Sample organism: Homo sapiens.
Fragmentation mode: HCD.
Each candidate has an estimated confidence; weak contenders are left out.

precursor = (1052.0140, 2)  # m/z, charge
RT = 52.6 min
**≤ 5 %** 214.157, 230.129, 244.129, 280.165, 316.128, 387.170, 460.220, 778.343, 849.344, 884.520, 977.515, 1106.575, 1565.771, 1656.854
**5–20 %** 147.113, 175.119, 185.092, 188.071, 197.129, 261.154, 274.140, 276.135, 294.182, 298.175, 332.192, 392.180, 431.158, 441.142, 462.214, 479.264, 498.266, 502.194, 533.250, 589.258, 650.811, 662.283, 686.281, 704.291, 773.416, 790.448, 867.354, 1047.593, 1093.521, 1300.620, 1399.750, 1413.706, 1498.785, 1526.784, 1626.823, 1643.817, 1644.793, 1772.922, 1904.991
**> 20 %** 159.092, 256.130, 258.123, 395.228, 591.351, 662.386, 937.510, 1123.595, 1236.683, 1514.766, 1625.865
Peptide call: TTAWEDYIWFQAPVTFK
Match probability: 99%
Molecular formula: C103H139N21O27 | Monoisotopic mass: 2102.0149 Da | Bonds covered: 13 of 16 | Protein match: MAD2L1-binding protein (MAD2L1BP, Q15013) | Measured neutral mass: 2102.013 Da | Order not fixed by the main ion series: T1-A3, P13-V14
Annotation:
mz,ion
147.11,y1
159.09,immonium W
185.09,b2-H2O
197.13,int PV
230.13,int AW-CO
256.13,b3-H2O
258.12,int AW
274.14,b3
276.14,int FQ
280.17,int PVT-H2O
294.18,y2
298.18,int PVT
316.13,int WE
387.17,int AWE
392.18,int DYI
395.23,y3
431.16,int WED
460.22,b4
462.21,int WFQ
502.19,int AWED
533.25,int WFQA
589.26,b5
591.35,y5
662.39,y6
686.28,b6-H2O
704.29,b6
773.42,y7-NH3
790.45,y7
849.34,b7-H2O
867.35,b7
937.51,y8
1106.58,y9-NH3
1123.60,y9
1236.68,y10
1399.75,y11
1514.77,y12
1643.82,y13